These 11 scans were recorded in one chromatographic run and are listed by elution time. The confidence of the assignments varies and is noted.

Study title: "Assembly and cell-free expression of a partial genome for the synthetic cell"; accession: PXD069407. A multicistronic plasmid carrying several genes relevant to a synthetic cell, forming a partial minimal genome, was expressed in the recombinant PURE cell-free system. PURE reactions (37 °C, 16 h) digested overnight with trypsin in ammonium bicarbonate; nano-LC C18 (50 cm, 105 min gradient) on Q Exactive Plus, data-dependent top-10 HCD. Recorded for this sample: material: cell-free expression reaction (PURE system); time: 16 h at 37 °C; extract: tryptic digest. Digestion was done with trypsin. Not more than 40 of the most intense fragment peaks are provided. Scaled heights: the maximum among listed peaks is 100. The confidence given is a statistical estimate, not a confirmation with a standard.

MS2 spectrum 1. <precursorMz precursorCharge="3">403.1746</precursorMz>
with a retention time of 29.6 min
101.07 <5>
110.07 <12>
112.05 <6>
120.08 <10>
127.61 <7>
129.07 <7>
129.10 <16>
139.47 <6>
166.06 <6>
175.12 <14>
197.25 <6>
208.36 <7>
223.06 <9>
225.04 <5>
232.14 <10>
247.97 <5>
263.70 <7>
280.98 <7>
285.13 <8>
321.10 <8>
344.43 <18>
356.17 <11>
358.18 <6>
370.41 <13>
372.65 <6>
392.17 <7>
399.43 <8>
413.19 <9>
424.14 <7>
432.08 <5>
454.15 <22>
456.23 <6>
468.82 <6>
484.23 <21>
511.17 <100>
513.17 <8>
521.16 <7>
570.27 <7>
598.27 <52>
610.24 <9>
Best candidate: FHAGANVGC[Cysteinyl]GR
Certainty: 0.90
Peak annotations: y4 511.17, b6 598.27, y3 454.15, b5 484.23, y1 175.12, imm. H 110.07, b3 356.17, imm. F 120.08, y2 232.14, y5 610.24, b4 413.19, b2 285.13, a6 570.27, int. AG 129.07, a5 456.23, int. AG-CO 101.07

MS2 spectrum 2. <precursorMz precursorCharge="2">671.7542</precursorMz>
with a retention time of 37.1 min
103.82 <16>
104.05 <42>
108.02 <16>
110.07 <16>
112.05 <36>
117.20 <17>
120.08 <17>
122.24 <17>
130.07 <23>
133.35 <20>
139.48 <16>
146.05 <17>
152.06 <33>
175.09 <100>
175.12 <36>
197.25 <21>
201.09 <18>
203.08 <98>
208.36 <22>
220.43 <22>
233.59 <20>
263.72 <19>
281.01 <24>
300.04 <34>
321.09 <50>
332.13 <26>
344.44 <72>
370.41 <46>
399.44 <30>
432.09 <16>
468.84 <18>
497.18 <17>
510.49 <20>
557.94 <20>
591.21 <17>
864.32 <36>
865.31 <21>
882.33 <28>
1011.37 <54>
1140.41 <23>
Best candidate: MAEFGSC[Glutathione]HR
Certainty: 0.85
Alternatives: other, probability 0.15
Peak annotations: a2 175.09, b2 203.08, y6 1011.37, imm. M 104.05, y1 175.12, y5 864.32, b3 332.13, y7 1140.41, imm. F 120.08, y6-H2O 2+ 497.18, imm. H 110.07

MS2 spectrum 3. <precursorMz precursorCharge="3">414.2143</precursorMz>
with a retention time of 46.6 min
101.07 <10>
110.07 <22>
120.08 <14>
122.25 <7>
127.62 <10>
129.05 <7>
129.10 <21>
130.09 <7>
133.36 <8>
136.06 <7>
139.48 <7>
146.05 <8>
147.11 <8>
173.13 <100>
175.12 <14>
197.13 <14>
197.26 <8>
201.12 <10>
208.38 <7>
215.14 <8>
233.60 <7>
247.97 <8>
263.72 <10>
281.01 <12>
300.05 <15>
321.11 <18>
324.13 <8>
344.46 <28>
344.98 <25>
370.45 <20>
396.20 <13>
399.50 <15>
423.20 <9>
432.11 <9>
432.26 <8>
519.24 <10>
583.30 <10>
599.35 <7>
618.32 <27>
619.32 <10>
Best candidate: SIADHVVQESR
Certainty: 0.60
Alternatives: other, probability 0.40
Peak annotations: a2 173.13, y5 618.32, imm. H 110.07, y1 175.12, b2 201.12, imm. Q 101.07, y4 519.24, int. ADHV 423.20, int. ADH 324.13

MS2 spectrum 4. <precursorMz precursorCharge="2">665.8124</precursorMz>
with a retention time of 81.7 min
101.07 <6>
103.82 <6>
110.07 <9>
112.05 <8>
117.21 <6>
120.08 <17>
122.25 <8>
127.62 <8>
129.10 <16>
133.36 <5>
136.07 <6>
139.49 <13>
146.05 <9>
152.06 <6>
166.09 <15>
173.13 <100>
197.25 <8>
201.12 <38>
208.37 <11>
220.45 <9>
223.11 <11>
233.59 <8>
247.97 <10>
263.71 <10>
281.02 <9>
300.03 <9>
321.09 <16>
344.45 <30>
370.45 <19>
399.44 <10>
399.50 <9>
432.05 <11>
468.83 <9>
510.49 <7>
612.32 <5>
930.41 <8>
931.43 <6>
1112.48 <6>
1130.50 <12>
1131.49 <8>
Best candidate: TVEASEDKFTGF
Certainty: 0.75
Alternatives: other, probability 0.25
Peak annotations: a2 173.13, b2 201.12, imm. F 120.08, y1 166.09, y10 1130.50, y2 223.11, y8 930.41, y10-H2O 1112.48

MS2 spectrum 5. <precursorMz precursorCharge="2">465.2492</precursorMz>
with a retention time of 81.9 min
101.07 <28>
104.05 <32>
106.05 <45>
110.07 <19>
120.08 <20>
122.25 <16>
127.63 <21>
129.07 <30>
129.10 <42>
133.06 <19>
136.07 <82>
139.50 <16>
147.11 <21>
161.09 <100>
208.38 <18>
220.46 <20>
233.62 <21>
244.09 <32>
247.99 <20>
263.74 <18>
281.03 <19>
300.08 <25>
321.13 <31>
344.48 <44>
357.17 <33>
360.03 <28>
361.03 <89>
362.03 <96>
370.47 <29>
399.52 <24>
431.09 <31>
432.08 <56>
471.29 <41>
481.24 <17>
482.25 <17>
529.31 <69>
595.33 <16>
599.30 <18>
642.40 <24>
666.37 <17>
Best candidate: DQIIEAVAA
Certainty: 0.55
Alternatives: other, probability 0.45
Peak annotations: y2 161.09, b3 357.17, b2 244.09, imm. Q 101.07, b5 599.30

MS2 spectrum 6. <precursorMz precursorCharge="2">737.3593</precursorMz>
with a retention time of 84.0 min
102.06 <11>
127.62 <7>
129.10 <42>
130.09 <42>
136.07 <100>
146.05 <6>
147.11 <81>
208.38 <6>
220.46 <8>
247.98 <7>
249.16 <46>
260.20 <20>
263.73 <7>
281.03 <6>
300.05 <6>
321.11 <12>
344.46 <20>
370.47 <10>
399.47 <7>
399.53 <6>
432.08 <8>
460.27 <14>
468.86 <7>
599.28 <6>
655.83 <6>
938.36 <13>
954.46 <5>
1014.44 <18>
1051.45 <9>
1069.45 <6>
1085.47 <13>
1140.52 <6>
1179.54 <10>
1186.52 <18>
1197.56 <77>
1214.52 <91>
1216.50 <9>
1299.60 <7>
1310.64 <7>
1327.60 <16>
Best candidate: YLGGEELTEAEIK, carrying a sodium ion in place of a proton (+21.982 Da) at an undetermined site
Certainty: 0.90
Peak annotations: imm. Y 136.07, b11 1214.52, y1 147.11, y11 1197.56, a2 249.16, y1-H2O 129.10, y1-NH3 130.09, y2 260.20, a11 1186.52, b9 1014.44, b12 1327.60, y4 460.27, b10 1085.47, imm. E 102.06, y11-H2O 1179.54, y12 1310.64, a12 1299.60, y12 2+ 655.83, y11 2+ 599.28, y10 1140.52

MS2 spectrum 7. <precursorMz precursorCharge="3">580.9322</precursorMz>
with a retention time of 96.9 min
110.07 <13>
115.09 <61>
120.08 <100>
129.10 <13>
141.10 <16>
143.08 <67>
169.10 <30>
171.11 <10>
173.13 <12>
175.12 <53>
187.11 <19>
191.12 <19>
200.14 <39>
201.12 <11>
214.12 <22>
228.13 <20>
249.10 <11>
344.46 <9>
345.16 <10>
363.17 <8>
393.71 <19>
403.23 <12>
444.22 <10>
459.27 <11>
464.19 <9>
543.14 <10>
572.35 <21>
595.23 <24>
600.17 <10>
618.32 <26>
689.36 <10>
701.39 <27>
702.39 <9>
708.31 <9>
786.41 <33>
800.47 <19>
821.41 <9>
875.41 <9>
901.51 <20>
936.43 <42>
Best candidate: AAAFEGELIPASQIDR + an iron(III) ion in place of three protons (+52.911 Da) (site open)
Certainty: 0.90
Peak annotations: imm. F 120.08, b2 143.08, a2 115.09, y1 175.12, y7 786.41, int. PA 169.10, y5 618.32, b3 214.12, y7 2+ 393.71, int. PA-CO 141.10, y3 403.23, b6 600.17, y6 689.36, b5 543.14

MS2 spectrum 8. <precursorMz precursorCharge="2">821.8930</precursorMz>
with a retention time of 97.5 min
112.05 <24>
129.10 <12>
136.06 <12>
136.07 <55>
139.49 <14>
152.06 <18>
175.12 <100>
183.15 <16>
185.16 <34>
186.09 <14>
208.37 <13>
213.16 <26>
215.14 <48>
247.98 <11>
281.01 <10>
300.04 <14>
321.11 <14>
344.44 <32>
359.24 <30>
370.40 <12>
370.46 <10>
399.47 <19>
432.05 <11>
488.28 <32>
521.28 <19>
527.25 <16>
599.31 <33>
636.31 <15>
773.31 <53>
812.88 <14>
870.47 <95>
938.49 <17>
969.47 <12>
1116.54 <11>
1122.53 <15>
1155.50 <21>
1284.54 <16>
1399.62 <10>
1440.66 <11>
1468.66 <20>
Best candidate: VLYEMDGVPEELAR with a sodium ion in place of a proton (+21.982 Da); the site is not settled
Certainty: 0.40
Alternatives: other, probability 0.60
Peak annotations: y1 175.12, y8 870.47, imm. Y 136.07, b6 773.31, a2 185.16, y5-H2O 599.31, y4 488.28, y3 359.24, b2 213.16, b10 1155.50, b13 1468.66, b4 527.25, b11 1284.54, parent-H2O 2+ 812.88, a13 1440.66, y10 1116.54

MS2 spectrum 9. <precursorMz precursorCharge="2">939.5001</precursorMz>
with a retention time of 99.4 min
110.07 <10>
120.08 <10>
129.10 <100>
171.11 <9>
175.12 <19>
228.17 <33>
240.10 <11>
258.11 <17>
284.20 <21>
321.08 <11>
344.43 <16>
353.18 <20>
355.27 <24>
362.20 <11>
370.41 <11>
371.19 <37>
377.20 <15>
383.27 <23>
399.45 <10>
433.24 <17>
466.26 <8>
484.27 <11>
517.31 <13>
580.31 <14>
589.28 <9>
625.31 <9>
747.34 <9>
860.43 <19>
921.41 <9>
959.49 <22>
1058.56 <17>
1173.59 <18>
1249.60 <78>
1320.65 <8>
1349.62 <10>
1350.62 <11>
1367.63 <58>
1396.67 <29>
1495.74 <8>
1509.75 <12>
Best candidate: LGIVKPWNSTW[Oxidation]FANTK
Certainty: 0.20
Alternatives: LGIVKPW[Oxidation]NSTWFANTK, probability 0.15; other, probability 0.65
Too few site-determining ions to place the modification firmly.
Peak annotations for the leading candidate: y1-H2O 129.10, y11 1367.63, a4 355.27, b4 383.27, b3 284.20, y4 433.24, y5 580.31, y11-NH3 1350.62, y3 362.20, y11-H2O 1349.62, imm. F 120.08, b2 171.11, y12 1495.74

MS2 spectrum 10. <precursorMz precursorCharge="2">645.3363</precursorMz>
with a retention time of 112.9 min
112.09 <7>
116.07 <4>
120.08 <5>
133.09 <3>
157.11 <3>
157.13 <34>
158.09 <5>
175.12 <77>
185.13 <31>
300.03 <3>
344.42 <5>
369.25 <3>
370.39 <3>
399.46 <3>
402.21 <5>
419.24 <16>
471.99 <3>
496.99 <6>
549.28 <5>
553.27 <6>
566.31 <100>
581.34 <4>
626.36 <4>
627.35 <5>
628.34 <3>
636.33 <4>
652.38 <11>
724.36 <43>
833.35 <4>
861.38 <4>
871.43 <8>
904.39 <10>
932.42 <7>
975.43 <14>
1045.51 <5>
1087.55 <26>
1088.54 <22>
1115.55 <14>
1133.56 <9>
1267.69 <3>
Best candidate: ALLAAFDFPFR with a sodium ion in place of a proton (+21.982 Da) (unlocalised)
Certainty: 0.90
Peak annotations: y4 566.31, y1 175.12, b7 724.36, a2 157.13, b2 185.13, a10 1087.55, y3 419.24, y8-NH3 975.43, b10 1115.55, y7-NH3 904.39, b8 871.43, imm. R-NH3 112.09, y9 2+ 553.27, imm. F 120.08, y1-NH3 158.09, y4-NH3 549.28, y3-NH3 402.21, parent-H2O 2+ 636.33, y6-NH3 833.35, b4 369.25, y1-H2O 157.11

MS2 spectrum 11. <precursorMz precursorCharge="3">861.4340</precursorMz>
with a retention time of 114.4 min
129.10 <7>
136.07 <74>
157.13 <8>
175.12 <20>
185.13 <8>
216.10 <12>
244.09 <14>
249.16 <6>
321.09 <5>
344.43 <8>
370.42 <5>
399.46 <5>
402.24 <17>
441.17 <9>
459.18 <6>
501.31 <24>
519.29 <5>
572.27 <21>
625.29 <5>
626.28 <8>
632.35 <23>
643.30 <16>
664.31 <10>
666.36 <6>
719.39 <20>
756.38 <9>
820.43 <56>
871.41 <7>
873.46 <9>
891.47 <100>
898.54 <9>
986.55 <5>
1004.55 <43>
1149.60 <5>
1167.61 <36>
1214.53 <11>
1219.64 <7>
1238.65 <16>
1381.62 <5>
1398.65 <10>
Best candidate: NESQLALDGGDNLAYIATSM[Oxidation]VNLR via the M+1 peak
Certainty: 0.90
Peak annotations: imm. Y 136.07, y4 501.31, b5 572.27, y1 175.12, y3 402.24, b6 643.30, b2 244.09, a2 216.10, b12 1214.53, b14 1398.65, b7 756.38, b4-H2O 441.17, b6-NH3 626.28, int. LA-CO 157.13, int. LA 185.13, b8 871.41, b4 459.18, b6-H2O 625.29, b14-NH3 1381.62